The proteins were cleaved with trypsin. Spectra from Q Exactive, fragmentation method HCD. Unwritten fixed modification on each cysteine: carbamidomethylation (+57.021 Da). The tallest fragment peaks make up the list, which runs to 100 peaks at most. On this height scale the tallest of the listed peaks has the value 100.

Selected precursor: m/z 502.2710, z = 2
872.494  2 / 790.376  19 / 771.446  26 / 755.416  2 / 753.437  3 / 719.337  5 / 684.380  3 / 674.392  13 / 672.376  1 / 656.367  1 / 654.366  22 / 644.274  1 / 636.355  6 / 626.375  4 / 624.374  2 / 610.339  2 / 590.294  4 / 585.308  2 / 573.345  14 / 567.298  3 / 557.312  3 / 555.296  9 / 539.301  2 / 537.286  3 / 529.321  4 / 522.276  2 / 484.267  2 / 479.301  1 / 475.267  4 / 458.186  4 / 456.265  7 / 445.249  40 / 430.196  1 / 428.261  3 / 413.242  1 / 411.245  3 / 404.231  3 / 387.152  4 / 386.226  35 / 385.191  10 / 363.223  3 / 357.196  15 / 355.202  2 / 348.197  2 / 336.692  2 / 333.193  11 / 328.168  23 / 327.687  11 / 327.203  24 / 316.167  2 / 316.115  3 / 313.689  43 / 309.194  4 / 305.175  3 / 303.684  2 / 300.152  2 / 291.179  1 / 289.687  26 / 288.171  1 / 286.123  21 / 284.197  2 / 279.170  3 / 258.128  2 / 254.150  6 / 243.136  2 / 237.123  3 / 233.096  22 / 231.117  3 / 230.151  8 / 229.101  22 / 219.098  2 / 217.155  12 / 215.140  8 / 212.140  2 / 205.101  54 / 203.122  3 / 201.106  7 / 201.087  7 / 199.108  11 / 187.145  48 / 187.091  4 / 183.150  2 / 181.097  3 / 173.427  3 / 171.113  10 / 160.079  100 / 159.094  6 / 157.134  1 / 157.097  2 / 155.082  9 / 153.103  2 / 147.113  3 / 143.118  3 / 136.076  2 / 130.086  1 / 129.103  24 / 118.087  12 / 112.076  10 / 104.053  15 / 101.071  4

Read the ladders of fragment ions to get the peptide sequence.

The precursor ion (m/z 502.2710, charge 2+) has a neutral mass of 1002.527 Da.

y fragments, read from the C-terminus, starting with one water and one proton (19.018):
y1 118.087: +99.069 = V
y2 217.155: +99.068 = V
y3 348.197: +131.042 = M
y4 445.249: +97.052 = P
y5 573.345: +128.096 = K
y6 674.392: +101.047 = T
y7 771.446: +97.054 = P
y8 872.494: +101.048 = T
The gap from the last y ion to the whole peptide (MH+) is 131.04, which corresponds to M

We match the spectrum to MTPTKPMVV, calculated mass 1002.524 Da.

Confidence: 99%
Identified fragments:
| m/z | ion |
|---|---|
| 104.053 | imm(M) |
| 118.087 | y1 |
| 205.101 | a2 |
| 217.155 | y2 |
| 233.096 | b2 |
| 309.194 | internal PTK-H2O |
| 327.203 | internal PTK |
| 328.168 | internal PMV |
| 348.197 | y3 |
| 357.196 | internal KPM |
| 385.191 | b7-H2O++ |
| 386.226 | y7++ |
| 445.249 | y4 |
| 456.265 | internal KPMV |
| 555.296 | internal PTKPM |
| 573.345 | y5 |
| 654.366 | internal PTKPMV |
| 674.392 | y6 |
| 753.437 | y7-H2O |
| 771.446 | y7 |
| 872.494 | y8 |